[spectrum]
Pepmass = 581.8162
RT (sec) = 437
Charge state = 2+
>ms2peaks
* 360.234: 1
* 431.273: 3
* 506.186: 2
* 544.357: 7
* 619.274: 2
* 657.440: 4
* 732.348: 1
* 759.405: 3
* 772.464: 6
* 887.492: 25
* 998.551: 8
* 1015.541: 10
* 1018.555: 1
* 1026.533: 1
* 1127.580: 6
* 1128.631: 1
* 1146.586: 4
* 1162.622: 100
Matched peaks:
360.234 y3
431.273 y4
544.357 y5
657.440 y6
772.464 y7
887.492 y8
1015.541 y9
506.186 b4
619.274 b5
732.348 b6
1162.622 precursor
Leading candidate: FQDDILAGRK
Confidence: 0.99
PTMs: none; Theoretical neutral mass: 1161.6142 Da; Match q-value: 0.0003; Source protein: N(4)-acetylcytidine amidohydrolase (yqfB, P67604); Protein's organism: Escherichia coli; Precursor neutral mass: 1161.618 Da

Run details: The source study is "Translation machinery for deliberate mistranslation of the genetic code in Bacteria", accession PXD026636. The biological material was derived from Escherichia coli. Recorded for this sample: material: affinity-purified GFP-mCherry reporter protein; extract: trypsin and chymotrypsin digest. Protease for the digest: trypsin. Instrument of acquisition: timsTOF Pro.